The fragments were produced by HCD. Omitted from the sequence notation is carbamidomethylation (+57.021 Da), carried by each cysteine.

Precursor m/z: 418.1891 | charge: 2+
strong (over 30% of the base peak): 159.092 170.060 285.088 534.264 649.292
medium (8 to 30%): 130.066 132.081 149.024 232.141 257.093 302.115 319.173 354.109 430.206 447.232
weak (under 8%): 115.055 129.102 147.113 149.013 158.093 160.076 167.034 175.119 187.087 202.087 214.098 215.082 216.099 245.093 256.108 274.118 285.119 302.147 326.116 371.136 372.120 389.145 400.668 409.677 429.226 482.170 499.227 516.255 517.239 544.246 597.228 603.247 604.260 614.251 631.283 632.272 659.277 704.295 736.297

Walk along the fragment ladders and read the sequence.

Precursor m/z 418.1891 at 2+ works out to 834.364 Da neutral mass.

y series from the C-terminal end, starting value H2O + H+ (19.018):
y1 175.119: +156.101 = R
y2 232.141: +57.022 = G
y3 319.173: +87.032 = S
y4 447.232: +128.059 = Q
y5 534.264: +87.032 = S
y6 649.292: +115.028 = D
Beyond the last y ion, up to the whole peptide (MH+): 186.08 = W

b ladder, read from the N-terminal end, beginning with a proton (1.007):
b2 302.115: +301.108 = a gap consistent with D + W
b3 389.145: +87.030 = S

The peptide that matches is WDSQSGR, with a calculated mass of 834.362 Da.

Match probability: 99%
Fragment ions:
158.093 → y1-NH3
159.092 → Imm-W
175.119 → y1
216.099 → internal SQ
232.141 → y2
274.118 → a2
302.115 → b2
302.147 → y3-NH3
319.173 → y3
371.136 → b3-H2O
389.145 → b3
409.677 → parent-NH3^2
429.226 → y4-H2O
430.206 → y4-NH3
447.232 → y4
516.255 → y5-H2O
517.239 → y5-NH3
534.264 → y5
631.283 → y6-H2O
649.292 → y6